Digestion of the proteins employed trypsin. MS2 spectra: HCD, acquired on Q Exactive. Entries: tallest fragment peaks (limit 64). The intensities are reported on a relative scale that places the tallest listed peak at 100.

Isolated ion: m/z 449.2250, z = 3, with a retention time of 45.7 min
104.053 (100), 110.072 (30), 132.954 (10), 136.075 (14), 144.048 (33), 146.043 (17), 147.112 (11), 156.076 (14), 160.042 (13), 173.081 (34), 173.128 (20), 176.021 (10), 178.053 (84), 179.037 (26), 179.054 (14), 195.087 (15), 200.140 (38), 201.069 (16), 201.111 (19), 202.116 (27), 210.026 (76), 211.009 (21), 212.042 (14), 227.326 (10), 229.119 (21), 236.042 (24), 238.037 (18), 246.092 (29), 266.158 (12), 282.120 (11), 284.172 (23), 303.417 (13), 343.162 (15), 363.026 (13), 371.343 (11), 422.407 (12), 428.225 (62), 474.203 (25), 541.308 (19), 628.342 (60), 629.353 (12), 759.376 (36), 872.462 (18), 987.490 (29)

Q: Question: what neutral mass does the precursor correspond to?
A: With 1.00728 as the proton mass, (m/z − 1.00728) × 3 = 1344.653 Da.

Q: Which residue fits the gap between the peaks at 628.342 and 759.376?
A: The spacing comes out at 131.034. That corresponds to methionine (M), residue mass 131.040.

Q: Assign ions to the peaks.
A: y1 (147.112), y2 (284.172), y4 (428.225), y5 (541.308), y6 (628.342), y7 (759.376), y8 (872.462), y9 (987.490), b2 (246.092), b4 (474.203), internal-SGH (282.120), internal-NID (343.162), M immonium (104.053), H immonium (110.072)

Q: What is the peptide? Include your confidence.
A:
  MNIDLMSISGHK, 99%